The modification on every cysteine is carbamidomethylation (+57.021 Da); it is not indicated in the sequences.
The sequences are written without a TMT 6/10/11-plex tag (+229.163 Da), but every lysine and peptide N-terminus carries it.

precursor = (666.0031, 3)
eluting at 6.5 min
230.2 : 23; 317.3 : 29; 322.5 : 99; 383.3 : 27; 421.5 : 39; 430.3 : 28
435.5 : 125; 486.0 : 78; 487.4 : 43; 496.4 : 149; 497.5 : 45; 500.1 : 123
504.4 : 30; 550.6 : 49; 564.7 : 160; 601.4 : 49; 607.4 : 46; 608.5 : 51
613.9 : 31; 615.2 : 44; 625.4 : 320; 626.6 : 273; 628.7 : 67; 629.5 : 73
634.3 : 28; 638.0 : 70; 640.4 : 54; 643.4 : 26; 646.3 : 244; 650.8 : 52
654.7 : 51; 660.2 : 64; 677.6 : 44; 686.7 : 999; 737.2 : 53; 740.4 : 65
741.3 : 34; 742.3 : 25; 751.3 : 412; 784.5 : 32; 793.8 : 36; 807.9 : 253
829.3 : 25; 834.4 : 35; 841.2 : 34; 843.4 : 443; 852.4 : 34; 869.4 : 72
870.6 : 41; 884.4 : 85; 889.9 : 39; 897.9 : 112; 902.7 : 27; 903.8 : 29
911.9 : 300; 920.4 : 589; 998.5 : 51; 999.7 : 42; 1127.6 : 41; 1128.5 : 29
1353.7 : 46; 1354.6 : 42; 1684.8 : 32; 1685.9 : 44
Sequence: SLGRPEEEEDELAHR
Probability correct: 0.99
Elemental formula: C80[13C]4H135N24[15N]O31
Share of listed intensity explained: 54%
Bond coverage: 9 of 14
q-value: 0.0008
Precursor neutral mass: 1994.987 Da
Residues whose order the peaks leave open: P5-D10
Explained peaks: 317.3 b1, 322.5 b4²⁺, 383.3 y3, 430.3 b2, 435.5 y7²⁺ or b6²⁺, 487.4 b3, 496.4 y4, 497.5 y4 13C, 500.1 b7²⁺ or y8²⁺, 564.7 y9²⁺ or b8²⁺, 607.4 y5-H2O, 625.4 y5, 643.4 b4, 686.7 b10²⁺, 751.3 b11²⁺, 807.9 b12²⁺, 843.4 b13²⁺, 911.9 b14²⁺, 1684.8 b13

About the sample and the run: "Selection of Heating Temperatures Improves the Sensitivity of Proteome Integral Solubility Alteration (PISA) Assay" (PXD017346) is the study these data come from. Source organism: Homo sapiens. Conditions of this sample: material: cell line lysate. The digesting enzyme was trypsin. Instrument = Orbitrap Fusion; fragmentation = CID. Fragment masses are of low resolution, good to about 0.5 m/z.